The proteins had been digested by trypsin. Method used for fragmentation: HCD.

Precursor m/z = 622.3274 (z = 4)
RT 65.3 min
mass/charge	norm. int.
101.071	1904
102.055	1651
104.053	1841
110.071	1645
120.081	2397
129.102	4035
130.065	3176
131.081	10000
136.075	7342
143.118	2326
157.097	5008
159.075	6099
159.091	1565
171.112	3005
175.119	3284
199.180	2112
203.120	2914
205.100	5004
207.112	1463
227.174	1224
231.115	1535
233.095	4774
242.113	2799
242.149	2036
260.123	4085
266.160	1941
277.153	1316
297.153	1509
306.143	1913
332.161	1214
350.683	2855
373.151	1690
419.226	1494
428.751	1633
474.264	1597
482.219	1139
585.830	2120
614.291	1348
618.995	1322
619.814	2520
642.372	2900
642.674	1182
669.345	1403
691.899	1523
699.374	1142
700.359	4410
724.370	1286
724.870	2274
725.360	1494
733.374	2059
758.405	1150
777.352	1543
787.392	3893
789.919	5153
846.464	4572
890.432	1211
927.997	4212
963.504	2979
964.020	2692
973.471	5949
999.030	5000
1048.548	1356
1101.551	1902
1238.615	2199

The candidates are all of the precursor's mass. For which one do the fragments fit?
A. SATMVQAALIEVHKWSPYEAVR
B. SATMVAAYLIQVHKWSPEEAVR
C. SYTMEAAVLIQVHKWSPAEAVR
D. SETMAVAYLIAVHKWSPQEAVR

SATMVAAYLIQVHKWSPEEAVR, listed as B. Tally of matched b and y ions: 7 for A, 22 for B, 2 for C and 3 for D.

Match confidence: secure, 99%
Annotated peaks:
131.081  a2
136.075  immonium Y
159.075  b2
973.471  y8
789.919  y13++
205.100  internal TM-CO
999.030  y17++
233.095  internal TM
846.464  y14++
700.359  y6
927.997  y15++
260.123  b3
787.392  y7
175.119  y1
171.112  internal VA
963.504  y16++
203.120  internal MV-CO
350.683  y6++
242.113  b3-H2O
619.814  y10++
143.118  internal VA-CO
724.870  y12-NH3++
1238.615  y10
199.180  internal LI-CO
733.374  y12++
242.149  internal IQ
266.160  internal HK
306.143  internal AAY
101.071  immonium Q
1101.551  y9
104.053  immonium M
373.151  b4-H2O
102.055  immonium E
110.071  immonium H
474.264  y4
159.091  immonium W
777.352  b8-H2O
231.115  internal MV
419.226  internal AAYL
669.345  y11++
1048.548  y18++
614.291  b7-H2O
618.995  y15+++
277.153  internal YL
724.370  y12-H2O++
227.174  internal LI
332.161  internal TMV
890.432  b9-H2O
642.674  y16+++
699.374  y18+++